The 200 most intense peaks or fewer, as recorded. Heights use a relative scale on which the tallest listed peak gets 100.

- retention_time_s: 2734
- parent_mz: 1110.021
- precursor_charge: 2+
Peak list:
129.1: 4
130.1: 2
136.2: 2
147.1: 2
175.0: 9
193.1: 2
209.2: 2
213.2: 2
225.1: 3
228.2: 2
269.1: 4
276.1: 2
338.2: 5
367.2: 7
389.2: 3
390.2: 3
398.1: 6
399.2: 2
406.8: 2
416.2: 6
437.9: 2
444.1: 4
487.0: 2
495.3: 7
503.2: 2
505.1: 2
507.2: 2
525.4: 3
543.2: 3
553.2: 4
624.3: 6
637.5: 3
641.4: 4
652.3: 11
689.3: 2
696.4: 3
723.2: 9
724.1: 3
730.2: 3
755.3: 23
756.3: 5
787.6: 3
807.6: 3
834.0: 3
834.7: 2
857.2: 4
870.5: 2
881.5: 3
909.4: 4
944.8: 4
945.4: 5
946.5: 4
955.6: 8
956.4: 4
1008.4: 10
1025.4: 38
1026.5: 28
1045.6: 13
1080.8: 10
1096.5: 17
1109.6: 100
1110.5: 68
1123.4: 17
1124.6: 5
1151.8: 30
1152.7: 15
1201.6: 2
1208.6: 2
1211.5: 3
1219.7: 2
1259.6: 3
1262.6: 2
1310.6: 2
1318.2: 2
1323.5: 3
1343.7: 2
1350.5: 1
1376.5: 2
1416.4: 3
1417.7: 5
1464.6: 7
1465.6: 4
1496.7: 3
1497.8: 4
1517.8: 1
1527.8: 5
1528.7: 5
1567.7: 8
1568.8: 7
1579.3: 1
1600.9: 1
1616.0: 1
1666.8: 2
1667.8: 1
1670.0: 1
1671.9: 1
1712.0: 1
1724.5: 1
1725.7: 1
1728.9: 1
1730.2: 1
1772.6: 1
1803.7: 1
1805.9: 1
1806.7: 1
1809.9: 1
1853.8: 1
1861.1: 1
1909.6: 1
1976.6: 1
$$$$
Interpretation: HMFHVAWVDPEDPYKGYK (0.99)
Theoretical neutral mass: 2218.0306 Da
Matched intensity: 32%
Backbone bonds with an ion: 14 of 17
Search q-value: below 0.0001
Protein match: Acetyl-CoA carboxylase 1 (Acaca, Q5SWU9)
Residues: 1731-1748
Assigned peaks: 147.1 y(1) +K; 367.2 y(3) +GY; 495.3 y(4) +K; 755.3 y(6) +PY; 870.5 y(7) +D; 1096.5 y(9) +PE; 1211.5 y(10) +D; 1310.6 y(11) +V; 1496.7 y(12) +W; 1567.7 y(13) +A; 1666.8 y(14) +V; 834.0 y(14) 2+; 269.1 b(2) +HM; 416.2 b(3) +F; 553.2 b(4) +H; 652.3 b(5) +V; 723.2 b(6) +A; 909.4 b(7) +W; 1008.4 b(8) +V; 1123.4 b(9) +D; 1464.6 b(12) +PED; 955.6 b(16) 2+; 129.1 y(1)-H2O; 398.1 b(3)-H2O; 624.3 a(5); 881.5 a(7); 136.2 Y immonium; 399.2 b(3)-H2O isotope; 724.1 b(6) isotope; 756.3 y(6) isotope; 1124.6 b(9) isotope; 1465.6 b(12) isotope; 1497.8 y(12) isotope; 1568.8 y(13) isotope; 1667.8 y(14) isotope

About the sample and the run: The sample was sourced from Mus musculus. The study looks for proteins that interact with the heterotopia-associated microtubule-associated protein EML1 in the developing mouse cortex. Strep-YFP-EML1 or Strep-YFP control baits purified from transfected 293F cells were incubated with embryonic day 13.5 cortex lysate, and the bound proteins were identified by mass spectrometry. Conditions of this sample: strain: Swiss; material: embryonic cerebral cortex lysate; time: embryonic day 13.5; extract: Strep-Tactin pull-down, on-bead tryptic digest. Digest: trypsin. Spectra from Orbitrap Fusion, fragmentation method HCD. Fragment tolerance: 0.5 m/z.